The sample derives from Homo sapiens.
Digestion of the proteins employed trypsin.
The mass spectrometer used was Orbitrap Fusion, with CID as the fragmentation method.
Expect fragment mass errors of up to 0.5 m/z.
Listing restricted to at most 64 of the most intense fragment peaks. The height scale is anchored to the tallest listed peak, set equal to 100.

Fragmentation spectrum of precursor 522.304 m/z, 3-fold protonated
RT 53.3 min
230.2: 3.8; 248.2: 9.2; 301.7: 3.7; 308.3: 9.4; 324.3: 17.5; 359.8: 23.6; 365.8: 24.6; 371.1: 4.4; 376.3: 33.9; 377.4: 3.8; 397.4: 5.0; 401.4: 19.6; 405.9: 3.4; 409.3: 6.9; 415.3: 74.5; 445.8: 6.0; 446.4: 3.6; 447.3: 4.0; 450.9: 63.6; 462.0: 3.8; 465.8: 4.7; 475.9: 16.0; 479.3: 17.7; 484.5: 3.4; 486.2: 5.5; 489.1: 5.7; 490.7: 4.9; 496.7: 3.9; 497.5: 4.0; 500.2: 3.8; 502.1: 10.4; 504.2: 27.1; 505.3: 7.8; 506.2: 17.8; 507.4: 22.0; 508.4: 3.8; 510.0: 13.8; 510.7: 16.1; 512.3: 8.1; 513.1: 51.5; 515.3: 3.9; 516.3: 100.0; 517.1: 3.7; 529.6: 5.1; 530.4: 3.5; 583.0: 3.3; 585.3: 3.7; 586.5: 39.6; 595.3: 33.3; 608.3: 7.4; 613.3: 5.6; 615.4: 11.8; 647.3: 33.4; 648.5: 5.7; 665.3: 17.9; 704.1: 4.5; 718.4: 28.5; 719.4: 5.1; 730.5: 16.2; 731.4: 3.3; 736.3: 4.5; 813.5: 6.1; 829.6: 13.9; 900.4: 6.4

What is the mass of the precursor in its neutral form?
1563.890 Da, obtained as 3 × (m/z − 1.00728).

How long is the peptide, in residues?
The peptide is 10 residues long.

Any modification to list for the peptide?
Yes: a TMT 6/10/11-plex tag on the N-terminus, acetylation on K3 and a TMT 6/10/11-plex tag on K10.

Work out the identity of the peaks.
301.7 [b3²⁺], 359.8 [y5-H2O²⁺], 365.8 [b4²⁺], 376.3 [y1], 377.4 [y1 M+1], 415.3 [b5²⁺], 450.9 [b6²⁺], 479.3 [b7²⁺], 507.4 [y2], 508.4 [y2 M+1], 516.3 [p-H2O³⁺], 586.5 [b9-H2O²⁺], 595.3 [b9²⁺], 608.3 [y3], 665.3 [y4], 730.5 [b4], 731.4 [b4 M+1], 829.6 [b5]

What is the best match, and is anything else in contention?
[TMT6plex]-AMK[Acetyl]QVAGTMK[TMT6plex]
Reliability: 99%

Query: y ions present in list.
y1, y2, y3 and y4.

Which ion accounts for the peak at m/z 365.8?
m/z 365.8 is labelled b4²⁺, which refers to the first 4 residues (AMKQ), charge 2+.